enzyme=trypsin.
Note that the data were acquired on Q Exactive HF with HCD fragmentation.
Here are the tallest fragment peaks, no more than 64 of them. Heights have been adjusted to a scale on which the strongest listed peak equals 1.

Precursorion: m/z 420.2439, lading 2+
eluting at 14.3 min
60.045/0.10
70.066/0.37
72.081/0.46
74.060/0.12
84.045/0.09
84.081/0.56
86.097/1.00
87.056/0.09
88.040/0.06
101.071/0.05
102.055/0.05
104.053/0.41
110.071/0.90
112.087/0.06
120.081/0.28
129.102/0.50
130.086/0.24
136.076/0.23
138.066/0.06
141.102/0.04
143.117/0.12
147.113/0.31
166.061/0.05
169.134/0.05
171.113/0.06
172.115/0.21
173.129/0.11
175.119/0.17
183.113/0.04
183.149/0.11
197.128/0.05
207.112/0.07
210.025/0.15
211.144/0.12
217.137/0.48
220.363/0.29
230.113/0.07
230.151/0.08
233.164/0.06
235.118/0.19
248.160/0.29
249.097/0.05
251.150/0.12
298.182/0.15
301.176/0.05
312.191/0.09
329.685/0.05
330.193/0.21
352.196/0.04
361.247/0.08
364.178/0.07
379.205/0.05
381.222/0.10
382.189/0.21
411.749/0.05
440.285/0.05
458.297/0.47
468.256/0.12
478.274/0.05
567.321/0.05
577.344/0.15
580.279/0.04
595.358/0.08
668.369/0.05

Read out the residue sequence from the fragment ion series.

The precursor m/z of 420.2439 at charge 2+ translates to a neutral mass of 838.473 Da.

y ions, from the C-terminus, starting at water plus a proton (19.018):
y1 147.113: +128.095 = K
y2 248.160: +101.047 = T
y3 361.247: +113.087 = L/I
y4 458.297: +97.050 = P
y5 595.358: +137.061 = H
What remains between the final y ion and the whole peptide (MH+)? 244.12 = a mass that would fit F + P, or L/I + M

So far the sequence reads <244.12>HPLTK, with masses in place of the unread parts. L = Leu or Ile.

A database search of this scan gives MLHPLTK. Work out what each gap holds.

- ML: calculated 244.125, observed 244.12
Whole peptide: calculated 838.473 Da, measured 838.473.

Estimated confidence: 95%
Peaks accounted for: 147.11 = y1; 248.16 = y2; 361.25 = y3; 458.30 = y4; 595.36 = y5; 298.18 = y5²⁺; 382.19 = b3; 129.10 = y1-H2O; 130.09 = y1-NH3; 230.15 = y2-H2O; 440.29 = y4-H2O; 577.34 = y5-H2O; 364.18 = b3-H2O; 217.14 = a2; 183.15 = int. PL-CO; 211.14 = int. PL; 235.12 = int. HP; 251.15 = int. LH; 312.19 = int. PLT; 70.07 = Imm-P; 74.06 = Imm-T; 84.08 = Imm-K-NH3; 86.10 = Imm-L/I; 104.05 = Imm-M; 110.07 = Imm-H